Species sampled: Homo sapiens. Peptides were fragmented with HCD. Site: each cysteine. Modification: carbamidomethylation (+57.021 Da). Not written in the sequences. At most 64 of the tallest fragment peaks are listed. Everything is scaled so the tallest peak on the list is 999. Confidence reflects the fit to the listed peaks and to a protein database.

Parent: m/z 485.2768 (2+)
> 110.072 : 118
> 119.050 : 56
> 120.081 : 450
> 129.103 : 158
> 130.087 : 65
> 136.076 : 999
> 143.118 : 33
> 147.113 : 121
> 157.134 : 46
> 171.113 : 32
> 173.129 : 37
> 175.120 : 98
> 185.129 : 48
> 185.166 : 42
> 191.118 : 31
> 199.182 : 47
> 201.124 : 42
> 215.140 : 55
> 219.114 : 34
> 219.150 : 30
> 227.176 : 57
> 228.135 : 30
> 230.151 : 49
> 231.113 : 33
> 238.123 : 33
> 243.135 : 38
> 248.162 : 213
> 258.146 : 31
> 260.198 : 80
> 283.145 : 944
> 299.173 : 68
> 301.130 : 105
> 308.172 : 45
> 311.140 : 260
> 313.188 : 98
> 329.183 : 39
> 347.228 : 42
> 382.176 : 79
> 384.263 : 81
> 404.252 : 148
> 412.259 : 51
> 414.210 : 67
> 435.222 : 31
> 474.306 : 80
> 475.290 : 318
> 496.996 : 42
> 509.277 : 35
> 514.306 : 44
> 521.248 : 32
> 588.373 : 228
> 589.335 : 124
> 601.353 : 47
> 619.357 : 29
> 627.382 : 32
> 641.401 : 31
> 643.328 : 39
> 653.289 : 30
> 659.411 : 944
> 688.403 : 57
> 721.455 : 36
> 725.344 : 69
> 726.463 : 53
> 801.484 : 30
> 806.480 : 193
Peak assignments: 147.113 -> y1 +K, 248.162 -> y2 +T, 347.228 -> y3 +V, 404.252 -> y4 +G, 475.290 -> y5 +A, 588.373 -> y6 +I, 659.411 -> y7 +A, 806.480 -> y8 +F, 311.140 -> b2 +YF, 382.176 -> b3 +A, 129.103 -> y1-H2O, 130.087 -> y1-NH3, 230.151 -> y2-H2O, 641.401 -> y7-H2O, 283.145 -> a2, 157.134 -> internal AI-CO, 173.129 -> internal VT-CO, 185.129 -> internal AI, 191.118 -> internal FA-CO, 201.124 -> internal VT, 219.114 -> internal FA, 228.135 -> internal AGV, 258.146 -> internal GVT, 313.188 -> internal AIAG, 329.183 -> internal AGVT, 120.081 -> imm F, 136.076 -> imm Y
Proposed sequence: YFAIAGVTK (0.99)
Precursor mass error: +6.1 ppm | Bonds covered: 8 of 8 | Neutral mass: 968.539 Da